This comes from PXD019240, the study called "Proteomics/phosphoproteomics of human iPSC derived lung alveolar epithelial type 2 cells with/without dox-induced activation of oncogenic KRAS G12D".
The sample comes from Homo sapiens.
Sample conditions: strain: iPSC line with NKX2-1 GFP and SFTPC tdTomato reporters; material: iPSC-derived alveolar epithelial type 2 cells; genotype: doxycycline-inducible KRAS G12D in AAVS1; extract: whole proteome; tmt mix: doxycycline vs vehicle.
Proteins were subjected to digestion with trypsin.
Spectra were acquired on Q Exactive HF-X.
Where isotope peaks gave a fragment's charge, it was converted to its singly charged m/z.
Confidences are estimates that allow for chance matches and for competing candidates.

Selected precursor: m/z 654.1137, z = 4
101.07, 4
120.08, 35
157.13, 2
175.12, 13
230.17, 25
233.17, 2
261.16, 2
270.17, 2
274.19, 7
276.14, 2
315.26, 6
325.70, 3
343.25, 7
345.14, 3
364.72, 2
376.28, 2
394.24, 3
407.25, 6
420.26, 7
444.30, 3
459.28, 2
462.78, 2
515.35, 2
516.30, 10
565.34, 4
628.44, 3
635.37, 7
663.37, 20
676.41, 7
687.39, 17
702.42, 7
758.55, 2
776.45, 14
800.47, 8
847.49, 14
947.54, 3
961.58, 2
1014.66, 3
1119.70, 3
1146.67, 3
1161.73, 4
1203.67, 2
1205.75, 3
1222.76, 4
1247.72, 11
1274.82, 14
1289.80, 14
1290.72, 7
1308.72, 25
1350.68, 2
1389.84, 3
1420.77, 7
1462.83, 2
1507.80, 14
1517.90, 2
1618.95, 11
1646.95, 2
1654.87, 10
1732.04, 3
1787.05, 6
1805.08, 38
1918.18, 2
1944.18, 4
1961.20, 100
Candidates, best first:
* [TMT6plex]-TQGFLALFSGDTGEIK[TMT6plex]SEVR 90%
Formula: C111[13C]8H191N27[15N]2O36
Monoisotopic mass: 2612.4216 Da
Precursor mass error: +1.6 ppm
Bond coverage: 9 of 19
Protein: RuvB-like 2 (RUVBL2, Q9Y230)
Position in protein: 254-273
Species: Homo sapiens
Neutral mass: 2612.426 Da
Identified fragments: immonium Q 101.07 | immonium F 120.08 | y1 175.12 | cleaved tag 230.17 | y2 274.19 | b2 459.28 | b3 516.30 | a4 635.37 | b4 663.37 | b5 776.45 | b6 847.49 | y8 1146.67 | y9 1247.72